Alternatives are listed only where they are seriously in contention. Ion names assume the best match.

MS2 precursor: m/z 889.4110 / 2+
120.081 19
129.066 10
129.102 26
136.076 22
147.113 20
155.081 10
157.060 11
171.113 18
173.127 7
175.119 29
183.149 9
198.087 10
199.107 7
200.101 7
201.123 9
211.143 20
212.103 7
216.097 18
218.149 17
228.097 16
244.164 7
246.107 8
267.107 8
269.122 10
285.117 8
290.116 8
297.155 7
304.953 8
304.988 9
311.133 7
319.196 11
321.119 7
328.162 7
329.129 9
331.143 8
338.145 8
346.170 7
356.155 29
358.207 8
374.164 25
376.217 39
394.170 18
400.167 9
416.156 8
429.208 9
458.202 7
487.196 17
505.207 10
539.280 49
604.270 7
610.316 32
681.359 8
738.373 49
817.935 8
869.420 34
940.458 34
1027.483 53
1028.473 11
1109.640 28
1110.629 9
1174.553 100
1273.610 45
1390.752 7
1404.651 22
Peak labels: y1 (147.113), y2 (218.149), y3 (319.196), y4 (376.217), y5 (539.280), y6 (610.316), y7 (681.359), y8 (738.373), y9 (869.420), y10 (940.458), y11 (1027.483), y12 (1174.553), y13 (1273.610), y14 (1404.651), b2 (129.066), b3 (216.097), b5 (374.164), b6 (505.207), b7 (604.270), y1-H2O (129.102), y2-NH3 (201.123), y4-H2O (358.207), b3-H2O (198.087), b4-H2O (285.117), b5-H2O (356.155), b6-H2O (487.196), a5 (346.170), internal-GAA (200.101), internal-ASS-H2O (228.097), internal-ASS (246.107), internal-SAM (290.116), internal-AMGA (331.143), imm(F) (120.081), imm(Y) (136.076)
Interpretation: GASSAMVFSAMGAAYGTAK (confidence 0.99)
Modified residues: none | Chemical formula: C76H120N20O25S2 | Calculated monoisotopic mass: 1776.8175 Da | Share of listed intensity explained: 71% | Bond coverage: 16 of 18

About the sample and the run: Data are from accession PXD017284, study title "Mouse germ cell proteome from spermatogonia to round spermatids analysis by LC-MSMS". Derived from Mus musculus. Recorded for this sample: material: male germ cells; fraction: fraction 5. Protein cleavage by trypsin. Acquired on Q Exactive HF with HCD.